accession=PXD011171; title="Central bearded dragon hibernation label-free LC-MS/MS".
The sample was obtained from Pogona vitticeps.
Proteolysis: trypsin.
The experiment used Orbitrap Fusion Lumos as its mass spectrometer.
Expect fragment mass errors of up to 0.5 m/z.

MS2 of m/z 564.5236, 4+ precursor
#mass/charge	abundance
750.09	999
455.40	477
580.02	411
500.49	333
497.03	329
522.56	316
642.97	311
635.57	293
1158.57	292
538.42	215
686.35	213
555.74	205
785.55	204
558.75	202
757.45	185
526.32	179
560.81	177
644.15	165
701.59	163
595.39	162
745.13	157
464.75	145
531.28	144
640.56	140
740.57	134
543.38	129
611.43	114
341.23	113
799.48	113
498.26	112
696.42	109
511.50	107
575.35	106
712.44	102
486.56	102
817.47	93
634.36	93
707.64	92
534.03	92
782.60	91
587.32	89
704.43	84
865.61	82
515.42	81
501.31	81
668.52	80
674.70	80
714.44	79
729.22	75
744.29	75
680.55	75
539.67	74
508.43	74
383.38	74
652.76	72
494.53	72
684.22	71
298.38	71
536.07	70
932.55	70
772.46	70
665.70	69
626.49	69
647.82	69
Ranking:
1. AKASPAC[Carbamidomethyl]APDQPEDLEGSRGAK [near certain, 99%]
Modified residues: carbamidomethylation on C7 | Elemental formula: C92H151N29O35S | Calculated mass: 2254.0648 Da | Error: +0.2 ppm | Matched intensity: 42% | Bond coverage: 11 of 21 | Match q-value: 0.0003 | Source protein: Nardilysin (NRDC, A0ABM5G7T0) | Location: 62-83
Assignments: 341.23 b_4-NH3+ | 455.40 b_5+ | 500.49 y_14+++ | 508.43 b_6-H2O+ | 526.32 b_6+ | 531.28 y_10++ | 575.35 y_6+ | 580.02 y_11++ | 701.59 y_13++ | 704.43 y_7+ | 750.09 y_14++ | 757.45 b_8+ | 785.55 y_15++ | 799.48 y_8-H2O+ | 817.47 y_8+ | 865.61 y_16++ | 932.55 y_9+ | 1158.57 y_11+